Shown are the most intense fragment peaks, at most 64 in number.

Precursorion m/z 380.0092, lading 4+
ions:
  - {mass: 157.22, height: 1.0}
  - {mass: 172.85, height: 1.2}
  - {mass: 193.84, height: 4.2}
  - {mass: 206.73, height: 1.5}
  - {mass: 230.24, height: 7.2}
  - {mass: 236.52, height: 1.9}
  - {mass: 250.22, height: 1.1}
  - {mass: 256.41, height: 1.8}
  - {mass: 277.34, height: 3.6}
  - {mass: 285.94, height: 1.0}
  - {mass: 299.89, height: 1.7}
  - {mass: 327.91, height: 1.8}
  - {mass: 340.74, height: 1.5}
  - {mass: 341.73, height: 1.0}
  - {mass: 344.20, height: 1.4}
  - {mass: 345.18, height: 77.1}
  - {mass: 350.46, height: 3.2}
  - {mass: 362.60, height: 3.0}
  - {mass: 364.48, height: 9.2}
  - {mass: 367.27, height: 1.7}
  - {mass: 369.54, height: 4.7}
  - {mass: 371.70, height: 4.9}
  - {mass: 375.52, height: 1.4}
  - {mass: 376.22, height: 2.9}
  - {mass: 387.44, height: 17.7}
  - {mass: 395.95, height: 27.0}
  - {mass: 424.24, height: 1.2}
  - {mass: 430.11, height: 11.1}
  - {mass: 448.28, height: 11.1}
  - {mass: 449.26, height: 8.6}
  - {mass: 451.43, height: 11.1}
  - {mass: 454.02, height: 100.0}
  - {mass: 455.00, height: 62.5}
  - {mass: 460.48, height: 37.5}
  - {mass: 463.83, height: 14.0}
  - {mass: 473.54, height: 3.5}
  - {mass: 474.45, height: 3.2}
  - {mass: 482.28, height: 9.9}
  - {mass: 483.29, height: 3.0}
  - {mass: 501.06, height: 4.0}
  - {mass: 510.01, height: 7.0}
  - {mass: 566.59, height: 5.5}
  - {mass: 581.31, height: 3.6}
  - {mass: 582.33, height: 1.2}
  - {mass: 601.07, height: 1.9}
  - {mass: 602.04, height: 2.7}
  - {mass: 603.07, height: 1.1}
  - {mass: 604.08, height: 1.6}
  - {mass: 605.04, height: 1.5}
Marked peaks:
b1^2+	193.84
b4^2+	364.48
y1	376.22
y3^2+	395.95
y4-18^2+	451.43
y4^2+	460.48
b2-17	482.28
b2-17 iso1	483.29
y5^2+	510.01
y6^2+	566.59
b3-17	581.31
b3-17 iso1	582.33
First choice: [+229.1629]-RLVEGK[+229.1629]K[+229.1629] 0.99
Modifications: a TMT 6/10/11-plex tag on the N-terminus, a TMT 6/10/11-plex tag on K6 and a TMT 6/10/11-plex tag on K7
Chemical formula: C60[13C]12H128N15[15N]3O16
Calculated monoisotopic mass: 1516.0069 Da
Mass error: +0.5 ppm
Share of listed intensity explained: 25%
Bonds covered: 5 of 6
Species: Mus musculus

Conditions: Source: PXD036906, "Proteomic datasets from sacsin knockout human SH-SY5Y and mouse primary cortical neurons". Origin (species): Mus musculus. The protease used was trypsin. Fragmented by CID. Fragments were measured at unit resolution, so match them within 0.5 m/z.